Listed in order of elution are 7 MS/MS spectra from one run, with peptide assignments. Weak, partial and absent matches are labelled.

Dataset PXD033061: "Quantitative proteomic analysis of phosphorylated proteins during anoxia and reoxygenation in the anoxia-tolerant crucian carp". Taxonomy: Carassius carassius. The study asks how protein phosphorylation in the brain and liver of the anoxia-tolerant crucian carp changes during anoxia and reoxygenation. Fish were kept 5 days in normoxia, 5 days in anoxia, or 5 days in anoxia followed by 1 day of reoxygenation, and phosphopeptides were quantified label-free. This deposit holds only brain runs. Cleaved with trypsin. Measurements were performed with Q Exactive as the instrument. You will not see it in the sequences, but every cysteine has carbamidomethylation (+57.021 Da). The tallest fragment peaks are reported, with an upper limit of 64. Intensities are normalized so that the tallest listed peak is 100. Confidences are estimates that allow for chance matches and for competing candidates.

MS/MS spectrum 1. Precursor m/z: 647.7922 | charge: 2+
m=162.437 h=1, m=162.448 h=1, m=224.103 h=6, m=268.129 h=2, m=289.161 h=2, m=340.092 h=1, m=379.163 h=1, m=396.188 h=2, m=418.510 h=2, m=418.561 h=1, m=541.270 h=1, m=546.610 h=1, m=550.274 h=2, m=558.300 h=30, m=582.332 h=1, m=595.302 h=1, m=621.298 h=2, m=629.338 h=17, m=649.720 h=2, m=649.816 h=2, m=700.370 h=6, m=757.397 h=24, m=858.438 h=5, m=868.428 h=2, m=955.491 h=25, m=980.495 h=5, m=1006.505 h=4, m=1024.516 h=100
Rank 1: ATS[+79.9663]PTGAAPATGGR
Confidence: 90%
Competing matches: AT[+79.9663]SPTGAAPATGGR (10%)
Cleavages seen: 7 of 13 | Observed mass: 1293.570 Da
Peak identities (best match):
y12-H3PO4: 1024.516
y6: 558.300
y11: 955.491
y9: 757.397
y7: 629.338
y8: 700.370
y10: 858.438
y3: 289.161
y6-NH3: 541.270
b3: 340.092

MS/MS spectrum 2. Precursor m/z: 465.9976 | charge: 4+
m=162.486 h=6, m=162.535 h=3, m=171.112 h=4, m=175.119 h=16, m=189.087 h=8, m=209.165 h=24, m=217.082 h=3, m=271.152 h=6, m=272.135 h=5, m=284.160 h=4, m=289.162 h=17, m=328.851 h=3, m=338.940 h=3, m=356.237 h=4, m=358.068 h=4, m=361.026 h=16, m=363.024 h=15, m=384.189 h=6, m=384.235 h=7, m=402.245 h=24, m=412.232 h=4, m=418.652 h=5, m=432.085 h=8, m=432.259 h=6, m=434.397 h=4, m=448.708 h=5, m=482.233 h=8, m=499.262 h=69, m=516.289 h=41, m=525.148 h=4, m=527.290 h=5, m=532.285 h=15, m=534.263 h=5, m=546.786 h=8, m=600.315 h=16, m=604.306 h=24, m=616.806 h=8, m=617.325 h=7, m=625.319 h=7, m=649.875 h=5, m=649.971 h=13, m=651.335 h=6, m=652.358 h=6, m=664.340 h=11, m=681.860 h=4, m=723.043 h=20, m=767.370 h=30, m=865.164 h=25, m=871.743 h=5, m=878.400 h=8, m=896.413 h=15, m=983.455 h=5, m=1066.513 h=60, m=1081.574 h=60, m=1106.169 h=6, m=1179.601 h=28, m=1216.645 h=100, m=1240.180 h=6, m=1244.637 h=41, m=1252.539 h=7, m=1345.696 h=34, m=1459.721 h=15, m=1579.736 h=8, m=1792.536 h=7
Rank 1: RNLDIERPSYTNLNR
Confidence: 99%
Cleavages seen: 10 of 14 | Observed mass: 1859.961 Da
Peak identities:
a10: 1216.645
b4: 499.262
b9: 1081.574
y4: 516.289
b10: 1244.637
b11: 1345.696
y3: 402.245
y2: 289.162
y5-NH3: 600.315
y1: 175.119
b12: 1459.721
b9-H2O(2+): 532.285
b11-H2O(2+): 664.340
b4-NH3: 482.233
y10-NH3(2+): 616.806
b3: 384.235
y10(2+): 625.319
b2: 271.152
y2-NH3: 272.135
y11(2+): 681.860
a3: 356.237

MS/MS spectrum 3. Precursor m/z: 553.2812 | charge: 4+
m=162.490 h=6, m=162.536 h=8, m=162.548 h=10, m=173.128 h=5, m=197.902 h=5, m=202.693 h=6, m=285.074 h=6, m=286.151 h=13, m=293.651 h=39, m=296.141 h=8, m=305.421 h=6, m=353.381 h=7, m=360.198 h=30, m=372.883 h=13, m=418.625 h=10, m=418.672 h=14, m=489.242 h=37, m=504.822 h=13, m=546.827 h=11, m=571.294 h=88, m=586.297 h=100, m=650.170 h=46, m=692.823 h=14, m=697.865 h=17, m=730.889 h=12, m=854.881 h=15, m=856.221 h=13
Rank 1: DLKDPDRVLIGGDETPEGQR
Confidence: 60%
Competing matches: anything else (40%)
Observed mass: 2209.096 Da
Peak identities:
y5: 586.297
y5(2+): 293.651
y4: 489.242
y3: 360.198
b13(2+): 697.865
y2-NH3: 286.151

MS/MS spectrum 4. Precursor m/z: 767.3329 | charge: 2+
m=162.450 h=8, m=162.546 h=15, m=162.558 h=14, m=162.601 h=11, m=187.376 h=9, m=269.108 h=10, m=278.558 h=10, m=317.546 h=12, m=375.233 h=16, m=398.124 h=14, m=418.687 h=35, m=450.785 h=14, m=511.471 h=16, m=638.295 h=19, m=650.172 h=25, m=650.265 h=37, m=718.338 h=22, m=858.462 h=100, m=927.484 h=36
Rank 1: SGNSYS[+79.9663]PSAEVLSR
Confidence: 85%
Competing matches: anything else (15%)
Cleavages seen: 3 of 13 | Observed mass: 1532.651 Da
Peak identities:
y8: 858.462
y9-H3PO4: 927.484
p-H3PO4(2+): 718.338
y11(2+): 638.295
y3: 375.233

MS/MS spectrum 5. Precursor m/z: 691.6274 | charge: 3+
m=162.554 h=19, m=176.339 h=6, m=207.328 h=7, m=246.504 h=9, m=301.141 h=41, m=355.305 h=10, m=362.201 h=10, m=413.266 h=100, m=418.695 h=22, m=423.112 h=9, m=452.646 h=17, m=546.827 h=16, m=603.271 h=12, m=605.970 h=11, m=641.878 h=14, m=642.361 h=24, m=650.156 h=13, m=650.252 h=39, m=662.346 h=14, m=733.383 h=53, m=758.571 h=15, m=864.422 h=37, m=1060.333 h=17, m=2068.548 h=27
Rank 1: [+42.0106]-M[+15.9949]EHS[+79.9663]PTTSSLMASNVTNK
Confidence: 50%
Competing matches: anything else (50%)
Observed mass: 2071.860 Da
Peak identities:
y7: 733.383
y8: 864.422
b7-H2O(2+): 452.646
y6: 662.346
y3: 362.201

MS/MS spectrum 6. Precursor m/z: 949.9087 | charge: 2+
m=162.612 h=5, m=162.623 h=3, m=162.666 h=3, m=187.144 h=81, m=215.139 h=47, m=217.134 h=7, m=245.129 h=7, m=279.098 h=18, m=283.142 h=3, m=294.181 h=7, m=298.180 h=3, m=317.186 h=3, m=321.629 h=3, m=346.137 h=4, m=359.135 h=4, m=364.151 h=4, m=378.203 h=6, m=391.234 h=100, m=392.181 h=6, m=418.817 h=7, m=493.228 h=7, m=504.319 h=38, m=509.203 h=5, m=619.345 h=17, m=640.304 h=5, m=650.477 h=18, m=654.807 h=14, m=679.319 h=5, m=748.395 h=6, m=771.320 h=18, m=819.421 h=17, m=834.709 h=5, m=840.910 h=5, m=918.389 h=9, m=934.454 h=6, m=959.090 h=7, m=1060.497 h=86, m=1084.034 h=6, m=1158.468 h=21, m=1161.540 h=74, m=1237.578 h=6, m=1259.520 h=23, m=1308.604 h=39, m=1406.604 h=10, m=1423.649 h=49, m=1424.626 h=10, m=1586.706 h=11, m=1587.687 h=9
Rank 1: TLYDFTGS[+79.9663]DAEDLPFK
Confidence: 99%
Cleavages seen: 12 of 15 | Observed mass: 1897.803 Da
Peak identities:
y3: 391.234
y10-H3PO4: 1060.497
a2: 187.144
y11-H3PO4: 1161.540
y13-H3PO4: 1423.649
b2: 215.139
y12-H3PO4: 1308.604
y4: 504.319
y11: 1259.520
y10: 1158.468
int(YD): 279.098
y7: 819.421
y5: 619.345
y12-H3PO4(2+): 654.807
y14-H3PO4: 1586.706
y12: 1406.604
b4: 493.228
int(PF-CO): 217.134
y2: 294.181
int(PF): 245.129
int(LYD): 392.181
y6: 748.395
b3: 378.203
y8: 934.454
b5: 640.304
int(DFT-H2O): 346.137
int(DFT): 364.151

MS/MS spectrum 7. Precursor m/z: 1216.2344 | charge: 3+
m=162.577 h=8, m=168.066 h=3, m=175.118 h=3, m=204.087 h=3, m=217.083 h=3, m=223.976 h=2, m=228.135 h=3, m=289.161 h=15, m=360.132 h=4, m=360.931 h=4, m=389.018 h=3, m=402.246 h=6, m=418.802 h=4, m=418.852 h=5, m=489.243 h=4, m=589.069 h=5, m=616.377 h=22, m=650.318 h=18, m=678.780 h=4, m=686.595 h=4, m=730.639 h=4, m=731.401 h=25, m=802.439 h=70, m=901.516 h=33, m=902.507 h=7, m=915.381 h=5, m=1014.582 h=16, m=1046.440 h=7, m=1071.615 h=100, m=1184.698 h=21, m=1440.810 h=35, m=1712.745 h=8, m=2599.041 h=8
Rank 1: LNS[+79.9663]QQSMEYLSEEECAQVQQLGLVADTLINR
Confidence: 35%
Competing matches: LNSQQS[+79.9663]MEYLSEEECAQVQQLGLVADTLINR (30%); LNSQQSMEYLS[+79.9663]EEECAQVQQLGLVADTLINR (15%); LNSQQSMEY[+79.9663]LSEEECAQVQQLGLVADTLINR (5%)
Observed mass: 3645.681 Da
Peak identities (best match):
y10: 1071.615
y7: 802.439
y13: 1440.810
y8: 901.516
y6: 731.401
y5: 616.377
y11: 1184.698
y9: 1014.582
y2: 289.161
y3: 402.246
int(CAQ): 360.132
b2: 228.135
y1: 175.118
int(SE): 217.083